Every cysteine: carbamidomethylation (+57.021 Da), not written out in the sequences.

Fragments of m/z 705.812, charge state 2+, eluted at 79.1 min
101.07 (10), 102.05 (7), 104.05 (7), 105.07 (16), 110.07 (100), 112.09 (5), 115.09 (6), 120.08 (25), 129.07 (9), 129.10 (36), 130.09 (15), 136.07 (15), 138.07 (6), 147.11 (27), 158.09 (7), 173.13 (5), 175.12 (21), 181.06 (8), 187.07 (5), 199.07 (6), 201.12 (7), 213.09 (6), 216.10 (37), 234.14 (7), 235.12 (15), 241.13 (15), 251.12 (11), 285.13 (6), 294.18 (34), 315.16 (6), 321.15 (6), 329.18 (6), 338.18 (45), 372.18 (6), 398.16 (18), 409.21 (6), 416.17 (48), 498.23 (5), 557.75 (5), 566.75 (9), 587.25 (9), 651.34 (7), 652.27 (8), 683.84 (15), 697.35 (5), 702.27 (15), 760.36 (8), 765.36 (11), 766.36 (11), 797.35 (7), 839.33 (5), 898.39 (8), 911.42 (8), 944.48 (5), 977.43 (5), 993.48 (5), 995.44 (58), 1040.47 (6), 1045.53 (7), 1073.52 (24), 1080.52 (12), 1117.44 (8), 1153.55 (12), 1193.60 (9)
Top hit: MFHPTCLDDFK - near certain, 99%
PTMs: only the fixed ones
Chemical formula: C63H91N15O18S2
Intensity explained: 53%
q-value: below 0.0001
From protein: glutathione transferase (GSTM3, A0A671TME4)
Protein positions: 168-178
Ion assignments:
104.05 → Imm-M
110.07 → Imm-H
120.08 → Imm-F
129.10 → y1-H2O
130.09 → y1-NH3
147.11 → y1
235.12 → internal-HP
251.12 → a2
285.13 → internal-FH
294.18 → y2
398.16 → b3-H2O
409.21 → y3
416.17 → b3
498.23 → y8++
557.75 → y9-H2O++
566.75 → y9++
587.25 → internal-PTCLD
702.27 → internal-PTCLDD
797.35 → y6
898.39 → y7
977.43 → y8-H2O
995.44 → y8
1117.44 → b9
Further peaks fit a co-eluting peptide: TRLEMEIAEYR (2+), giving y1 175.12, y2 338.18, y5 651.34, b6 760.36, y7 911.42, b8 944.48, y8 1040.47, b9 1073.52, y9 1153.55

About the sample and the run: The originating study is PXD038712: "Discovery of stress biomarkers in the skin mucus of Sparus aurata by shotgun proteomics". Sample origin: Sparus aurata. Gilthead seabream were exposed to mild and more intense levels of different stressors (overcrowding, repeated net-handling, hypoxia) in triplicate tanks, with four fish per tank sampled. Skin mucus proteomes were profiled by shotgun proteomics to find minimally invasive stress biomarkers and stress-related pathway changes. The sample: material: skin mucus; treatment: hypoxia. Proteolytic enzyme: trypsin. The instrument was Q Exactive.